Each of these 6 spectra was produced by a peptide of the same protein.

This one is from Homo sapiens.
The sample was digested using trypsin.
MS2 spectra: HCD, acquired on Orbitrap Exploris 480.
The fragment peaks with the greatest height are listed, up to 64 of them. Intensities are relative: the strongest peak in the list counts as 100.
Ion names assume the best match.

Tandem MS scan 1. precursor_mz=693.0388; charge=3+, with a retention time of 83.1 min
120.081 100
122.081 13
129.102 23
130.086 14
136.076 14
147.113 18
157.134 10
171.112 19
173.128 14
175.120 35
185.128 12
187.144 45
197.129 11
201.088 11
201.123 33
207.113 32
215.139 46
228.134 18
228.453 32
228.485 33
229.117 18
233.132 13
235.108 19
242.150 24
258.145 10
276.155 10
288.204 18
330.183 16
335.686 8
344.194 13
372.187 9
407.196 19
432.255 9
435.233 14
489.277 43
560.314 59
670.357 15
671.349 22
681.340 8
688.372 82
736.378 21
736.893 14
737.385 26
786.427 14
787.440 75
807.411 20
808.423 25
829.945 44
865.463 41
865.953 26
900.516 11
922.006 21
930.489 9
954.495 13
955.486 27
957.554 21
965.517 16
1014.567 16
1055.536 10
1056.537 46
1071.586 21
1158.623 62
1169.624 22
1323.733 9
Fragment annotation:
* 120.081 = immonium F
* 129.102 = y1-18
* 130.086 = y1-17
* 147.113 = y1
* 207.113 = a2
* 235.108 = b2
* 258.145 = y2-18
* 276.155 = y2
* 330.183 = b3-18
* 407.196 = y3
* 671.349 = y11-18^2
* 736.893 = y12^2
* 786.427 = y13^2
* 829.945 = y14^2
* 865.463 = y15^2
* 922.006 = y16^2
* 965.517 = y17^2
* 1323.733 = b12-18
Candidate: FSLASVLRPLQEESIMEK
Probability correct: 99%
Alternative assignments: none found

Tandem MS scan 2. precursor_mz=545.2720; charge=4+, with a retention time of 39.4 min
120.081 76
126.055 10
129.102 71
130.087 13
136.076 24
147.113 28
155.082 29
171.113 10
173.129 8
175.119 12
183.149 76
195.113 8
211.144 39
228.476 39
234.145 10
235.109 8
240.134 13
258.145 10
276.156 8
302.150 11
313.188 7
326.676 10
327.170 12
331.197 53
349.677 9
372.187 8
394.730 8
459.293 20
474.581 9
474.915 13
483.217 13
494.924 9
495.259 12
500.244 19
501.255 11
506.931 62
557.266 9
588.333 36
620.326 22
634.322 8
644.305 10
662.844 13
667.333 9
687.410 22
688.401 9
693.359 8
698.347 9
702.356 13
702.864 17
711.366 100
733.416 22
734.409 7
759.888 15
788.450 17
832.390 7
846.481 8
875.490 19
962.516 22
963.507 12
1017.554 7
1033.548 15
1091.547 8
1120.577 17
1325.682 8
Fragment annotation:
* 120.081 = b2-18^2
* 129.102 = y1-18
* 130.087 = y1-17
* 147.113 = y1
* 240.134 = b2-17
* 258.145 = y2-18
* 276.156 = y2
* 302.150 = y5-17^2
* 349.677 = b6^2
* 372.187 = b3
* 483.217 = b4-17
* 500.244 = b4
* 620.326 = y5
* 667.333 = y12^2
* 698.347 = b6
* 733.416 = y6
* 846.481 = y7
* 1017.554 = y9
Candidate: KQDQPTFDNSGNILSKEEK
Probability correct: 99%
Alternative assignments: none found
Further peaks fit a co-eluting peptide: LPPGFSASSTVEKPSK [z=3] - b2 211.144, y2 234.145, y3 331.197, y4 459.293, y5 588.333, y7 788.450, y9 962.516, y10 1033.548

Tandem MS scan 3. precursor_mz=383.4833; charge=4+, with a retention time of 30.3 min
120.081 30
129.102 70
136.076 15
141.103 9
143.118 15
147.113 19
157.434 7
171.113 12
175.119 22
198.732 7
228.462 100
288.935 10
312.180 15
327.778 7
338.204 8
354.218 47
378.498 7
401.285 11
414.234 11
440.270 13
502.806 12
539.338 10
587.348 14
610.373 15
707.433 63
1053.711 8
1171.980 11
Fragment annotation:
* 143.118 = a2
* 171.113 = b2
* 175.119 = y1
* 312.180 = y2
* 354.218 = y6^2
* 414.234 = internal-GLKD
* 440.270 = y3
* 502.806 = y9^2
* 539.338 = y4
* 610.373 = y5
* 707.433 = y6
Candidate: IGLKDPTVPAVKHR
Probability correct: 99%
Alternative assignments: none found

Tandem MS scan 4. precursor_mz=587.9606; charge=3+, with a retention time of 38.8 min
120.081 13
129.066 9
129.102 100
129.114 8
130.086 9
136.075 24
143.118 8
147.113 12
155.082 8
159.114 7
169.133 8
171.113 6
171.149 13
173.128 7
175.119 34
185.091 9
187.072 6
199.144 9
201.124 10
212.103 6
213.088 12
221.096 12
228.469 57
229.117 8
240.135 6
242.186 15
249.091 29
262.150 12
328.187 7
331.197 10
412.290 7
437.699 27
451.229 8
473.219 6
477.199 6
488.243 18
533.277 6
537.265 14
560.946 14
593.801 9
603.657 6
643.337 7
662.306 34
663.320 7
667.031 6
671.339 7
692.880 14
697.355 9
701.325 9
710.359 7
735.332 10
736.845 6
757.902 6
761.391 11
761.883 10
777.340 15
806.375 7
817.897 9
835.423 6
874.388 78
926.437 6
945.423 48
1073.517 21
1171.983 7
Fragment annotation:
* 129.114 = immonium R
* 171.149 = internal-VV-28
* 175.119 = y1
* 185.091 = b2-64
* 199.144 = internal-VV
* 201.124 = internal-EV-28
* 213.088 = internal-PD
* 221.096 = a2
* 229.117 = internal-EV
* 242.186 = internal-LK
* 249.091 = b2
* 262.150 = y2
* 328.187 = internal-EVV
* 412.290 = internal-VLKA
* 437.699 = y8^2
* 473.219 = y9^2
* 477.199 = b4
* 488.243 = y4
* 537.265 = y10^2
* 593.801 = y11^2
* 643.337 = y12^2
* 662.306 = y6
* 671.339 = b6-18
* 692.880 = y13^2
* 777.340 = y7
* 874.388 = y8
* 945.423 = y9
* 1073.517 = y10
Candidate: M[+15.9949]TEVVLKAPDSSPESR
Probability correct: 99%
Alternative assignments: none found

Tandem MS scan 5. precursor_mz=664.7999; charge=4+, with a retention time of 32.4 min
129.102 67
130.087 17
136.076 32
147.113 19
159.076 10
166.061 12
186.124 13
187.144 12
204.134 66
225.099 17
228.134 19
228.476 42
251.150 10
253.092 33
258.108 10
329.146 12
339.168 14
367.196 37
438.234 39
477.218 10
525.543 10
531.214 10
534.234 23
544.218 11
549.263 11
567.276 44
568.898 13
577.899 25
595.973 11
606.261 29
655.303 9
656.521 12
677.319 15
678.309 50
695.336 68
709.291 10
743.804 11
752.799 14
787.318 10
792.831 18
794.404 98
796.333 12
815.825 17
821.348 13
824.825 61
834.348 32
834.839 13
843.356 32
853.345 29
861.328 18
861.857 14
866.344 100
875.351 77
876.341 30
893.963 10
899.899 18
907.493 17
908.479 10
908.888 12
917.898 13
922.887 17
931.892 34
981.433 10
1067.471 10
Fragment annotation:
* 129.102 = y1-18
* 130.087 = y1-17
* 136.076 = immonium Y
* 147.113 = y1
* 159.076 = internal-AS
* 186.124 = y2-18
* 204.134 = y2
* 225.099 = a2
* 228.134 = internal-VQ
* 253.092 = b2
* 258.108 = internal-QE
* 329.146 = internal-QEA
* 339.168 = y6-18^2
* 367.196 = y3
* 438.234 = y4
* 531.214 = b14^3
* 549.263 = y5-18
* 567.276 = y5
* 677.319 = y6-18
* 678.309 = y6-17
* 695.336 = y6
* 709.291 = b12^2
* 743.804 = b13-18^2
* 752.799 = b13^2
* 787.318 = b14-18^2
* 794.404 = y7
* 815.825 = b15-18^2
* 824.825 = b15^2
* 866.344 = b16-18^2
* 875.351 = b16^2
* 907.493 = y8
* 922.887 = b17-18^2
* 931.892 = b17^2
* 981.433 = b18^2
Candidate: HDKDM[+15.9949]EEDRASSSSGTIVQEAYGK
Probability correct: 99%
Alternative assignments: none found

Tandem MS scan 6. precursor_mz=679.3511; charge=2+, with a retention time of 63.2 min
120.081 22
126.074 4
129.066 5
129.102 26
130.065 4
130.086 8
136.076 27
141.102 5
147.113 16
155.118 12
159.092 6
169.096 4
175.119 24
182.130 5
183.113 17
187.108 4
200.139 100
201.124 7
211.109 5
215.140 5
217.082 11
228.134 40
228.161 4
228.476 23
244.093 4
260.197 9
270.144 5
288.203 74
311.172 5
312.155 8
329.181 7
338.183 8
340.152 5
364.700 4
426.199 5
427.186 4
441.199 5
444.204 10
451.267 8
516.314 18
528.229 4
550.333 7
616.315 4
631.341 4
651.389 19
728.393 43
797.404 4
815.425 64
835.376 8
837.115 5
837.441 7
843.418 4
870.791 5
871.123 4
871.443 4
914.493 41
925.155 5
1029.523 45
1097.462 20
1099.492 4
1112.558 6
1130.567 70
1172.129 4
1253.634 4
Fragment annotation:
* 169.096 = internal-VS-18
* 175.119 = y1
* 187.108 = internal-VS
* 200.139 = a2
* 211.109 = b2-17
* 215.140 = internal-LT
* 217.082 = internal-TD
* 228.134 = b2
* 288.203 = y2
* 311.172 = b3-18
* 312.155 = b3-17
* 329.181 = b3
* 364.700 = y6^2
* 426.199 = b4-18
* 427.186 = b4-17
* 441.199 = internal-PDLD
* 444.204 = b4
* 516.314 = y4
* 631.341 = y5
* 728.393 = y6
* 815.425 = y7
* 914.493 = y8
* 1029.523 = y9
* 1112.558 = y10-18
* 1130.567 = y10
Candidate: NLTDVSPDLDIR
Probability correct: 99%
Alternative assignments: none found

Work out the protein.
Nesprin-2 (SYNE2, Q8WXH0).